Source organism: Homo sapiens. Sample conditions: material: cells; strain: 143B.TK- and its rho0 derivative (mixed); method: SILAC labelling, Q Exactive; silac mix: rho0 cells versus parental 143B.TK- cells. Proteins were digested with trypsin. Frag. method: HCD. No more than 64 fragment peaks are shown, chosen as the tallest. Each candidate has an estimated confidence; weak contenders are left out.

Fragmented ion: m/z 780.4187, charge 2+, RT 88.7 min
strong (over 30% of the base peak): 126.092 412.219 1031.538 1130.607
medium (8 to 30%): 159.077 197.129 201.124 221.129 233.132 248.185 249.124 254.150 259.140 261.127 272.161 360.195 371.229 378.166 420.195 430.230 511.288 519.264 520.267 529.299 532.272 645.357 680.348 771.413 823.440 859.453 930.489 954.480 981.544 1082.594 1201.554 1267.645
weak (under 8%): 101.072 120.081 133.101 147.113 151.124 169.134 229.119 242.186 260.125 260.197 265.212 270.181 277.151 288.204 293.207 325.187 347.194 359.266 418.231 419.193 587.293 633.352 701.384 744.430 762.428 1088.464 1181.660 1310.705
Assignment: [Acetyl]-SATKVTADVINAAEK
Match confidence: low, 55%
Not ruled out: SATK[Acetyl]VTADVINAAEK - low, 45%
From protein: D-3-phosphoglycerate dehydrogenase (PHGDH, O43175); Position in protein: 55-69; Taxon: Homo sapiens; Precursor neutral mass: 1558.823 Da
Ions assigned (top candidate):
| m/z | ion |
|---|---|
| 147.113 | y1 |
| 347.194 | y3 |
| 418.231 | y4 |
| 532.272 | y5 |
| 645.357 | y6 |
| 744.430 | y7 |
| 859.453 | y8 |
| 930.489 | y9 |
| 1031.538 | y10 |
| 1130.607 | y11 |
| 430.230 | b4 |
| 529.299 | b5 |
| 701.384 | b7 |
| 412.219 | b4-H2O |
| 511.288 | b5-H2O |
| 1267.645 | b13-NH3 |
| 771.413 | precursor-H2O²⁺ |
| 201.124 | internal-VT |
| 254.150 | internal-VTA-H2O |
| 272.161 | internal-VTA |